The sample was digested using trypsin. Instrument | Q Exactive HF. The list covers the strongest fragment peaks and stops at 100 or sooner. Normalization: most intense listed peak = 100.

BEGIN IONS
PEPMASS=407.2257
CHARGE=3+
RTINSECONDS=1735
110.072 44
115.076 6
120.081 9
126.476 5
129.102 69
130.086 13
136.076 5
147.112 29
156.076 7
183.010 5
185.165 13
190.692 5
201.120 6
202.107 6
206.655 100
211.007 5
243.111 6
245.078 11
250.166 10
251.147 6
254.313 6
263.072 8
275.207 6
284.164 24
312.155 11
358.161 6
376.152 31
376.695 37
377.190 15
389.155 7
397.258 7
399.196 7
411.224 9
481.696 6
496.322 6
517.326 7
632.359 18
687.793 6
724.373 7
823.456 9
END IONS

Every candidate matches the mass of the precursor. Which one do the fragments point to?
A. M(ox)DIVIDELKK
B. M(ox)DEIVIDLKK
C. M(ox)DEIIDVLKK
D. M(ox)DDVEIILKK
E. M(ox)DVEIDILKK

A, peptide M(ox)DIVIDELKK.

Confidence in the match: 0.99
Matched peaks: 129.102 y1-H2O, 130.086 y1-NH3, 147.112 y1, 250.166 y4-H2O^2, 263.072 b2, 275.207 y2, 312.155 b3-CH4SO, 358.161 int. IDE, 376.152 b3, 411.224 b4-CH4SO, 632.359 y5